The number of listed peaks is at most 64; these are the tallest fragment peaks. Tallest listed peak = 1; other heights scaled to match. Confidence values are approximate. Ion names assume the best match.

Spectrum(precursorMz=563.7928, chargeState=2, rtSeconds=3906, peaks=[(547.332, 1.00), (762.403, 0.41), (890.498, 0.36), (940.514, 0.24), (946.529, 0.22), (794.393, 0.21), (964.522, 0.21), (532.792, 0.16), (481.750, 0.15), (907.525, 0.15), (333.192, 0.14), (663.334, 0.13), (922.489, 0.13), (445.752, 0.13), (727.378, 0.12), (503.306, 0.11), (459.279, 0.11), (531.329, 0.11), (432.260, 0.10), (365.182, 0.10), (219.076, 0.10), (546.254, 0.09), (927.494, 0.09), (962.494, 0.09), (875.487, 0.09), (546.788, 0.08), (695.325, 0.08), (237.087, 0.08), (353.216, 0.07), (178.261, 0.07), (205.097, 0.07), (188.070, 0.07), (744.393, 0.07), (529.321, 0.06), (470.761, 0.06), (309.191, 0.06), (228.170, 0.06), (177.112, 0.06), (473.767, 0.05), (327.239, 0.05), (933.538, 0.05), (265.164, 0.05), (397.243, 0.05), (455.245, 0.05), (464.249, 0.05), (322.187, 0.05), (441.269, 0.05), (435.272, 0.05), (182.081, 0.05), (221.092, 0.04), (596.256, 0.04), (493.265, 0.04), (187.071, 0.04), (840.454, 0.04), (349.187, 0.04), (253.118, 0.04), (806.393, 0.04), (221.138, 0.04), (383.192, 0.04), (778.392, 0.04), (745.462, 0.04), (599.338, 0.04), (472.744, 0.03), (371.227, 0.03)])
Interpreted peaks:
  365.182 y4
  464.249 y5
  940.514 y9
  187.071 b2
  663.334 b6
  762.403 b7
  744.393 b7-H2O
ID: GETVIYVAGAF
Reliability: 90%
Lower-ranked matches: nothing close
Calculated monoisotopic mass: 1125.5706 Da
Precursor mass error: +0.4 ppm
Bond coverage: 3 of 10
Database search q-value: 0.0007
Source protein: Ethanolamine-phosphate cytidylyltransferase (PCYT2, Q99447)
Residues: 212-222
Precursor neutral mass: 1125.571 Da
Probably co-isolated: AESLYEIRF/2 at m/z 564.29, with y2 322.187, y3 435.272, y5 727.378, b7 806.393, y7 927.494, b8 962.494

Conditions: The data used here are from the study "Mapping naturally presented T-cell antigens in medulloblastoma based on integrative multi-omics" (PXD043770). Organism of origin: Homo sapiens. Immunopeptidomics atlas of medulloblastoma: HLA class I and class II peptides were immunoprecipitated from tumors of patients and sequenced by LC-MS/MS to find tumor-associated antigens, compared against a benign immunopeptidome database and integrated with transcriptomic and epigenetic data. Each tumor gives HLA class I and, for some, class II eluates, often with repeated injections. Conditions of this sample: material: brain tumor tissue; clinical group: medulloblastoma; extract: HLA class I immunoprecipitation (W6/32). The samples were not digested with a protease. Run on Orbitrap Fusion Lumos, fragmented with CID.